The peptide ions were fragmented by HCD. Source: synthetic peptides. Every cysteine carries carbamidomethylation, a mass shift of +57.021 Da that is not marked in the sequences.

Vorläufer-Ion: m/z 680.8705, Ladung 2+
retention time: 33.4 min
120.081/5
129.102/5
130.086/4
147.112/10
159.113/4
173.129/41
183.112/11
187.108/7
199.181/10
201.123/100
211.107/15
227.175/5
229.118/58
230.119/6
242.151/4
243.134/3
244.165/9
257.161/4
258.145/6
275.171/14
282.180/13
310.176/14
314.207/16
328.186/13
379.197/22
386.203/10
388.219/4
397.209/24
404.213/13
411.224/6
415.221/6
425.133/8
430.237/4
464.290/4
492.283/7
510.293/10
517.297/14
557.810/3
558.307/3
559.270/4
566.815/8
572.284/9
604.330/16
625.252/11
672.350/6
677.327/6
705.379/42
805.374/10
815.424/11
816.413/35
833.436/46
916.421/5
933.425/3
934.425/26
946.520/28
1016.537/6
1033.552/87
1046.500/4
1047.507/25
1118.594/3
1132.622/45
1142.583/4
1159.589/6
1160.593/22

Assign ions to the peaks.
147.112: y1
275.171: y2
404.213: y3
517.297: y4
604.330: y5
705.379: y6
833.436: y7
946.520: y8
1033.552: y9
1132.622: y10
566.815: y10^2+
229.118: b2
328.186: b3
415.221: b4
129.102: y1-H2O
130.086: y1-NH3
257.161: y2-H2O
258.145: y2-NH3
386.203: y3-H2O
815.424: y7-H2O
816.413: y7-NH3
557.810: y10-H2O^2+
211.107: b2-H2O
310.176: b3-H2O
397.209: b4-H2O
510.293: b5-H2O
201.123: a2
672.350: precursor-NH3^2+
159.113: internal VS-CO
187.108: internal VS
242.151: internal IQ
243.134: internal LE
558.307: y10-H2O^2+ iso1

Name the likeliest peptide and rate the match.
EVVSIQTSLEQK (near certain)

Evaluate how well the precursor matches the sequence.
The calculated m/z is 680.8696, so the error is +1.4 ppm.

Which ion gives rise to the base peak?
m/z 201.123, ion a2, the first 2 residues (EV), charge 1+, minus CO.